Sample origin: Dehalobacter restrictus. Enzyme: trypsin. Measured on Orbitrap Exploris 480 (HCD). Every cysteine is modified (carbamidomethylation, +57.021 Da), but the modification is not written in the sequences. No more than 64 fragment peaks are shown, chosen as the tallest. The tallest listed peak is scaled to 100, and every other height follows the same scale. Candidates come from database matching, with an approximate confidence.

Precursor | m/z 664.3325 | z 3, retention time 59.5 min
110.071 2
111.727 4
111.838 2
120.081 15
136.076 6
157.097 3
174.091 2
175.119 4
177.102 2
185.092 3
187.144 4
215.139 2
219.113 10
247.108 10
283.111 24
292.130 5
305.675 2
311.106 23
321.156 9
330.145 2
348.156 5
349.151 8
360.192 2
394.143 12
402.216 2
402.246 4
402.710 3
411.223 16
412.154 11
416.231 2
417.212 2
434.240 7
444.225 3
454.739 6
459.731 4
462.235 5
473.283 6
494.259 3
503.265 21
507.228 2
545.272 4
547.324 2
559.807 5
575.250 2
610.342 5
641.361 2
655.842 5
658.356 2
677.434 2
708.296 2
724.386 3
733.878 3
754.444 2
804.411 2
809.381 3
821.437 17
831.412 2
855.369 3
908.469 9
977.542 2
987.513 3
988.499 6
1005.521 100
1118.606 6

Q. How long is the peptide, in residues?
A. Peptide length = 19 residues.

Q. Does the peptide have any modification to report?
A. Yes, this peptide has oxidation on M1.

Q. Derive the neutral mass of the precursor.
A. A neutral mass of 1989.976 Da follows from (m/z − 1.00728) × 3.

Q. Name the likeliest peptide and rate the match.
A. M(+15.99)YTLGSGFIPSPNHAGGLR (99%)

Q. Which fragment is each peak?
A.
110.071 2 immonium H
111.727 4 unknown
111.838 2 unknown
120.081 15 immonium F
136.076 6 immonium Y
157.097 3 internal PS-CO
174.091 2 unknown
175.119 4 y1
177.102 2 unknown
185.092 3 internal PS
187.144 4 internal TL-CO
215.139 2 internal TL
219.113 10 unknown
247.108 10 b2-CH4SO
283.111 24 a2
292.130 5 internal SGF
305.675 2 y6(2+)
311.106 23 b2
321.156 9 unknown
330.145 2 unknown
348.156 5 b3-CH4SO
349.151 8 internal GSGF
360.192 2 unknown
394.143 12 b3-H2O
402.216 2 unknown
402.246 4 y4
402.710 3 y8-NH3(2+)
411.223 16 y8(2+)
412.154 11 b3
416.231 2 unknown
417.212 2 unknown
434.240 7 unknown
444.225 3 unknown
454.739 6 y9(2+)
459.731 4 unknown
462.235 5 unknown
473.283 6 y5
494.259 3 y10-H2O(2+)
503.265 21 y10(2+)
507.228 2 b4-H2O
545.272 4 unknown
547.324 2 unknown
559.807 5 y11(2+)
575.250 2 unknown
610.342 5 y6
641.361 2 unknown
655.842 5 unknown
658.356 2 unknown
677.434 2 unknown
708.296 2 b7-H2O
724.386 3 y7
733.878 3 y15(2+)
754.444 2 unknown
804.411 2 y8-NH3
809.381 3 b8-CH4SO
821.437 17 y8
831.412 2 unknown
855.369 3 b8-H2O
908.469 9 y9
977.542 2 unknown
987.513 3 y10-H2O
988.499 6 y10-NH3
1005.521 100 y10
1118.606 6 y11